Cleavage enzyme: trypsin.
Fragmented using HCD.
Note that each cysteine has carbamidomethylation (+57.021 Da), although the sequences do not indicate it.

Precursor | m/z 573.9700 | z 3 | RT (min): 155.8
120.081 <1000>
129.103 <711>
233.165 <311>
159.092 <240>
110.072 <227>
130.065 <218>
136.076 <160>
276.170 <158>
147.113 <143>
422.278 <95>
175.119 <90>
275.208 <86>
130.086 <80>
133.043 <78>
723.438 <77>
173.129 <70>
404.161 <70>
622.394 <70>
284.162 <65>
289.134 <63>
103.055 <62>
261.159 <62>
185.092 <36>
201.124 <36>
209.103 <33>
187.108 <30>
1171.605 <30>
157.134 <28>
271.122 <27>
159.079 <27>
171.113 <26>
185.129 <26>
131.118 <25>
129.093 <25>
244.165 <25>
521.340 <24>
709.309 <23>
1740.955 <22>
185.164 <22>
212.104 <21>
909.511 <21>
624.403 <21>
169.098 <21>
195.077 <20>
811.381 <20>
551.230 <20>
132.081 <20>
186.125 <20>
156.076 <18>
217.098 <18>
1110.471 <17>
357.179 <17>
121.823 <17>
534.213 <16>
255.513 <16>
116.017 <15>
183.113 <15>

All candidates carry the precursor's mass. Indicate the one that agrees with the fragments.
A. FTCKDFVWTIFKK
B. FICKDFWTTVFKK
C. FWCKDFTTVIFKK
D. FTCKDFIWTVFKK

Answer: B
b and y ions matched: 3 for A, 10 for B, 3 for C and 5 for D.

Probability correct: 0.99
Ions assigned: F immonium (120.081), y1-H2O (129.103), y1-NH3 (130.086), C(cam) immonium (133.043), y1 (147.113), W immonium (159.092), internal TV-CO (173.129), internal TV-H2O (183.113), internal TV (201.124), a2 (233.165), b2 (261.159), y2 (275.208), internal FK (276.170), internal CK (289.134), internal CKD (404.161), y3 (422.278), y4 (521.340), internal CKDF (551.230), y5 (622.394), y6 (723.438), b6 (811.381), y7 (909.511), y9 (1171.605)